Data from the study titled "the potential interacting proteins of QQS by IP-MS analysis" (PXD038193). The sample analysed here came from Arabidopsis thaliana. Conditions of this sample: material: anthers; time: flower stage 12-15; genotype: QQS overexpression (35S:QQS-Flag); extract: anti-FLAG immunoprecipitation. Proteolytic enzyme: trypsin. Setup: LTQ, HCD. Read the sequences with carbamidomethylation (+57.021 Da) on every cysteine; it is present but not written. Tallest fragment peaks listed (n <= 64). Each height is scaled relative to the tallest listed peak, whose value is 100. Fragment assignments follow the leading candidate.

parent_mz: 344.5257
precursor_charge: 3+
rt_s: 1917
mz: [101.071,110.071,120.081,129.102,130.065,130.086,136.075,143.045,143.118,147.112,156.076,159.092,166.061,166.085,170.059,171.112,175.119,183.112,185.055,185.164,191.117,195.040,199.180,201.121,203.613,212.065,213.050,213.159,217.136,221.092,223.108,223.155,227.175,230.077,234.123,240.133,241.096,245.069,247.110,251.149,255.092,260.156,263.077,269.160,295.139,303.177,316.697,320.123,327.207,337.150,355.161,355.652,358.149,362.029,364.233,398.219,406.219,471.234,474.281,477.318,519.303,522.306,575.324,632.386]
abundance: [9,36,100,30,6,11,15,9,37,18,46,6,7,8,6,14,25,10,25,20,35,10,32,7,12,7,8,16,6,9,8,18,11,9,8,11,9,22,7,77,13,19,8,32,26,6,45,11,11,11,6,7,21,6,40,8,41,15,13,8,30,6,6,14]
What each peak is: [(156.076, "y(1) +H"), (269.160, "y(2) +I"), (406.219, "y(3) +H"), (203.613, "y(3)++"), (519.303, "y(4) +L"), (260.156, "y(4)++"), (632.386, "y(5) +L"), (316.697, "y(5)++"), (230.077, "b(2) +DN"), (251.149, "y(2)-H2O"), (212.065, "b(2)-H2O"), (213.050, "b(2)-NH3"), (364.233, "LLH internal"), (477.318, "LLLH internal"), (110.071, "H immonium")]
Likeliest peptide: DNGLLLHIH, high
Molecular formula: C46H74N14O13 | Theoretical neutral mass: 1030.5560 Da | Precursor mass error: -0.7 ppm | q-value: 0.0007 | Protein: Ribulose bisphosphate carboxylase large chain (rbcL, O03042) | Position in protein: 286-294